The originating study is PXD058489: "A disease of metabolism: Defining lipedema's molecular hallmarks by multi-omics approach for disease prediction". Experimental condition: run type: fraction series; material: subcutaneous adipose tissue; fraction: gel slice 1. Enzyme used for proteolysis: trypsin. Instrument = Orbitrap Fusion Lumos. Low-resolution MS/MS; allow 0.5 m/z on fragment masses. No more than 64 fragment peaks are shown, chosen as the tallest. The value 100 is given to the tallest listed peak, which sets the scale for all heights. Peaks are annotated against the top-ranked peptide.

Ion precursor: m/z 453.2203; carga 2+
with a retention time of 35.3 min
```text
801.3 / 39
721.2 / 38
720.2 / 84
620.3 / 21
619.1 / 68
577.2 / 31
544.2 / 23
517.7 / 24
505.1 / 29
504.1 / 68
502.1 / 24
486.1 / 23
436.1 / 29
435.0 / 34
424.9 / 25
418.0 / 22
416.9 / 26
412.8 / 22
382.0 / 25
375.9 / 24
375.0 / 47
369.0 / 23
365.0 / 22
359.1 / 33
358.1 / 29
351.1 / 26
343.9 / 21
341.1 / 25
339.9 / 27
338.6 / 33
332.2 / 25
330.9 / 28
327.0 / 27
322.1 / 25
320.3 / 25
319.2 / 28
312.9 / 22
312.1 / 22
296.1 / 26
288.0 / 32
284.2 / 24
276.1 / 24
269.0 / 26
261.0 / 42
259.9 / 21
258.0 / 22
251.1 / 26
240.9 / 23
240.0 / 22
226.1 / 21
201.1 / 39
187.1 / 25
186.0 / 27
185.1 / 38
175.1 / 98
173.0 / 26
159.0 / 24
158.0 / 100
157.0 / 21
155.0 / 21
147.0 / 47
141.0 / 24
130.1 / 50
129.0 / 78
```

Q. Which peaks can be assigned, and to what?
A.
175.1 → y1
288.0 → y2
375.0 → y3
504.1 → y4
619.1 → y5
720.2 → y6
358.1 → y3-NH3
486.1 → y4-H2O
269.0 → b3-H2O
158.0 → a2
505.1 → y4 13C
721.2 → y6 13C

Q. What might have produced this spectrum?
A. NATDESLR - 99%

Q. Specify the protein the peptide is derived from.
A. Glycerol-3-phosphate acyltransferase 1, mitochondrial (GPAM, Q9HCL2), residues 454 to 461.

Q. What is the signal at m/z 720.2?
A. m/z 720.2 is labelled y6, which refers to the last 6 residues (TDESLR), charge 1+.

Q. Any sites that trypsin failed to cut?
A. The peptide contains none.